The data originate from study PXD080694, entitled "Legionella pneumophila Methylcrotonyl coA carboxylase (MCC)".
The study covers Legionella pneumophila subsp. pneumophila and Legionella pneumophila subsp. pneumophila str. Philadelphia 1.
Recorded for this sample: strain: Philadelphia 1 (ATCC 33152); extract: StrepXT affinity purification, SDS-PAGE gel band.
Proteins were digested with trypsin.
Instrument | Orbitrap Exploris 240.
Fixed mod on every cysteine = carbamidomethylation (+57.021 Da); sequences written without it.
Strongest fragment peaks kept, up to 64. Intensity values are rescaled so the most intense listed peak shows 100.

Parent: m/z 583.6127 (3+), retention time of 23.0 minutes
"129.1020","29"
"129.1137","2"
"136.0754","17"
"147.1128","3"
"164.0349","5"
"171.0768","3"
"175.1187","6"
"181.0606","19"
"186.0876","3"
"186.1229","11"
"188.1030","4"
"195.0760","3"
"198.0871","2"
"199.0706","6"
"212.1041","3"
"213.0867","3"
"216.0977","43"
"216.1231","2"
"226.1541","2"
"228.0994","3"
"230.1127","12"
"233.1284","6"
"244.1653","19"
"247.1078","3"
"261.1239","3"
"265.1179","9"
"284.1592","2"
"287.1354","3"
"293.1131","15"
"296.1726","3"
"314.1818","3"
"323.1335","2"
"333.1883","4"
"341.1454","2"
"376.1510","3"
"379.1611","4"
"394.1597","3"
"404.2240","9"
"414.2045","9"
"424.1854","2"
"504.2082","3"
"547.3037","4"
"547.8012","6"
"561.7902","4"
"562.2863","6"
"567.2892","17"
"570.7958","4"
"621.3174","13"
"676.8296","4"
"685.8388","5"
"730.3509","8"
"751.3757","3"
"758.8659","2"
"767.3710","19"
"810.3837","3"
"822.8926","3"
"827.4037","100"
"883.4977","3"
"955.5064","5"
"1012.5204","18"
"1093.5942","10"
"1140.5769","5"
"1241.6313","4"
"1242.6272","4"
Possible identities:
* SQYETQGKPYYASAR (prob. 75%)
Assigned peaks: 129.1137 immonium R | 136.0754 immonium Y | 175.1187 y1 | 186.0876 internal-QG | 186.1229 internal-GK | 188.1030 a2 | 198.0871 b2-H2O | 199.0706 b2-NH3 | 212.1041 internal-TQ-H2O | 216.0977 b2 | 226.1541 internal-KP | 230.1127 internal-TQ | 233.1284 internal-PY-CO | 261.1239 internal-PY | 265.1179 internal-YE-CO | 287.1354 internal-TQG | 293.1131 internal-YE | 314.1818 internal-QGK | 333.1883 y3 | 376.1510 internal-YET-H2O | 379.1611 b3 | 394.1597 internal-YET | 404.2240 y4 | 414.2045 y7++ | 424.1854 internal-PYY | 561.7902 y10-H2O++ | 567.2892 y5 | 570.7958 y10++ | 621.3174 y11++ | 676.8296 y12-H2O++ | 685.8388 y12++ | 730.3509 y6 | 767.3710 y13++ | 810.3837 y7-NH3 | 822.8926 y14-NH3++ | 827.4037 y7 | 955.5064 y8 | 1012.5204 y9 | 1140.5769 y10 | 1241.6313 y11 | 1242.6272 y11 13C